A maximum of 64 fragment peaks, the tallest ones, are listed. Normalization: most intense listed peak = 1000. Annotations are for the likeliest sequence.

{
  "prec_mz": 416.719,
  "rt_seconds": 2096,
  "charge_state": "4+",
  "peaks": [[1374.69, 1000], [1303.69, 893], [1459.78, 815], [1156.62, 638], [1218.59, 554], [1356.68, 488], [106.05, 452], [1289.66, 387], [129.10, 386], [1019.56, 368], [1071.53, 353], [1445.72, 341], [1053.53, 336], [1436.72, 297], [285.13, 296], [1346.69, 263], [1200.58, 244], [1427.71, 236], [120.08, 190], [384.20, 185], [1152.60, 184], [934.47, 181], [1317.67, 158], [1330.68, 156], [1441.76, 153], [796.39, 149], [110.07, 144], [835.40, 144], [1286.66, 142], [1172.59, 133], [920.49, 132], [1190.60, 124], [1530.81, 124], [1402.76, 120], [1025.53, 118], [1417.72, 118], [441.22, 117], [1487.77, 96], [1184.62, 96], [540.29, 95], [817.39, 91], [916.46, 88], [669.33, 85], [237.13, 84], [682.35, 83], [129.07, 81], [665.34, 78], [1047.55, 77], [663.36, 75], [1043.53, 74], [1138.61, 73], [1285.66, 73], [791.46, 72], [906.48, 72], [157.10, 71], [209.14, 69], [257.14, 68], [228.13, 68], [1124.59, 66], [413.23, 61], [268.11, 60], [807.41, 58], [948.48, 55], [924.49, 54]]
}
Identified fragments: 106.05: y1, 682.35: y6, 796.39: y7, 924.49: y8, 1053.53: y9, 1152.60: y10, 1289.66: y11, 1436.72: y12, 129.07: b2, 228.13: b3, 1445.72: b13, 906.48: y8-H2O, 1427.71: b13-H2O, 1417.72: a13, 384.20: internal-VFH, 441.22: internal-GVFH, 110.07: H immonium, 120.08: F immonium
Top hit: AGVFHVEKNGRYSIS
Posterior probability: 0.99
Mods: none
Formula: C74H114N22O22
Bonds covered: 10 of 14
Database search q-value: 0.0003
Protein: CD44 antigen (CD44, Q29423)
Position in protein: 31-45
Residues whose order the peaks leave open: A1-G2, G10-S13

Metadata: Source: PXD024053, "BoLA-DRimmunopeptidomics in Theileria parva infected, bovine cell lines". Taxon: Bos taurus. Cell lysis, BoLA-I depletion then BoLA-DR immunoaffinity capture (ILA-21), acid elution, RP-HPLC fractionation with odd/even pooling; nanoLC-MS/MS on PepMap C18, HCD top20 on Orbitrap Fusion Lumos or Q Exactive HF-X. There was no protease digestion in this experiment.